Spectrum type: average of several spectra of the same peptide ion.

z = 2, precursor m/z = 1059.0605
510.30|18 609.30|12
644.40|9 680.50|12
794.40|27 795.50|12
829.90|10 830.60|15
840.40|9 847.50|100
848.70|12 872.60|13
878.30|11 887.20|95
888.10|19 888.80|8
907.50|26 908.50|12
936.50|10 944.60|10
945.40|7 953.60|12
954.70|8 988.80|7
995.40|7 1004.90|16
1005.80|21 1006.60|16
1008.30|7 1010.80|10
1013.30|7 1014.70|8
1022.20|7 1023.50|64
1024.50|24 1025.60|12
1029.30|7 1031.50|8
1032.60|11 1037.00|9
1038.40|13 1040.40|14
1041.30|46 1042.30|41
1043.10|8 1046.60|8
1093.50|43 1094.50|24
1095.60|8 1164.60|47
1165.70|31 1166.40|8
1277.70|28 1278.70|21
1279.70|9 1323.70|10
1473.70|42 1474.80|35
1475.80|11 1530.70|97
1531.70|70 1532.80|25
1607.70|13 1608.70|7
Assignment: GATDNKGPVLAWINAVSTFR (confidence 99%)
Modifications: none | Molecular formula: C95H149N27O28 | Explained intensity: 55% | Cleavages seen: 13 of 19 | From protein: Beta-Ala-His dipeptidase (Cndp1, Q66HG3)
Fragment assignments: 1530.70 is y14, 887.20 is y16 2+, 1531.70 is y14 M+1, 1164.60 is y10, 1093.50 is y9, 1473.70 is y13, 1474.80 is y13 M+1, 1165.70 is y10 M+1, 1277.70 is y11, 794.40 is y7, 907.50 is y8, 1094.50 is y9 M+1, 1278.70 is y11 M+1, 510.30 is y4, 1607.70 is b16, 908.50 is y8 M+1, 609.30 is y5, 795.50 is y7 M+1, 680.50 is y6, 953.60 is b10, 1323.70 is b13, 829.90 is y15 2+, 944.60 is y17 2+, 936.50 is b10-NH3, 644.40 is b7, 840.40 is b9, 954.70 is b10 M+1, 1608.70 is b16 M+1

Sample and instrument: The sample is from Rattus norvegicus. The technique used to fragment the peptides was CID. Expect fragment mass errors of up to 0.5 m/z.